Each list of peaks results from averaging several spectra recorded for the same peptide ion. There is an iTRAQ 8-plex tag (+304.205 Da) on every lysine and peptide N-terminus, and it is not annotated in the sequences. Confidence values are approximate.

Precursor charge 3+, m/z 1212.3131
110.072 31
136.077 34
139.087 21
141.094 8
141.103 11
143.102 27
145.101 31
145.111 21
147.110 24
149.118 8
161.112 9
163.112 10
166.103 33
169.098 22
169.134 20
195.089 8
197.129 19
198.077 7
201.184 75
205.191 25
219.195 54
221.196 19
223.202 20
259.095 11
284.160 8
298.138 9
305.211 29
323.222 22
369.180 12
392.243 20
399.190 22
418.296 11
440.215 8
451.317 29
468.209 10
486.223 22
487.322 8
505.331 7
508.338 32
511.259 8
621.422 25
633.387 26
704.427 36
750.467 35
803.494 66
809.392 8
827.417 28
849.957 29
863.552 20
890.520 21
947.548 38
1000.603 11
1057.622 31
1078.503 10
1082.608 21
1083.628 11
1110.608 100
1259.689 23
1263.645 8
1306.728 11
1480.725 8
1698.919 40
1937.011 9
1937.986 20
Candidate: SLQAVSGYPVSDSLLDPAAEAAMGHIELGK
Probability: 99%
Calculated mass: 3633.9174 Da
Explained intensity: 63%
Bonds covered: 18 of 29
Protein: Coenzyme A biosynthesis bifunctional protein CoaBC (coaBC, P0ABQ0)
Residues: 51-80
Organism: Escherichia coli
Assigned peaks:
110.07  imm H
136.08  imm Y
141.10  internal-PA-CO
169.10  internal-PA
169.13  internal-PV-CO
195.09  internal-GH
197.13  internal-PV
284.16  internal-PVS
305.21  whole tag
369.18  internal-PAAE
392.24  b(1)
399.19  internal-PVSD
440.22  internal-PAAEA
451.32  y(1)
486.22  internal-PVSDS
487.32  b(2)-H2O
505.33  b(2)
508.34  y(2)
621.42  y(3)
633.39  b(3)
704.43  b(4)
750.47  y(4)
803.49  b(5)
849.96  y(14)(2+)
863.55  y(5)
890.52  b(6)
947.55  b(7)
1000.60  y(6)
1057.62  y(7)
1082.61  a(8)
1083.63  a(8) M+1
1110.61  b(8)
1259.69  y(9)
1306.73  b(10)
1698.92  y(14)
1937.01  b(16)
1937.99  b(16) M+1

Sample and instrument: The biological source of the sample is Escherichia coli. MS/MS fragmentation: HCD.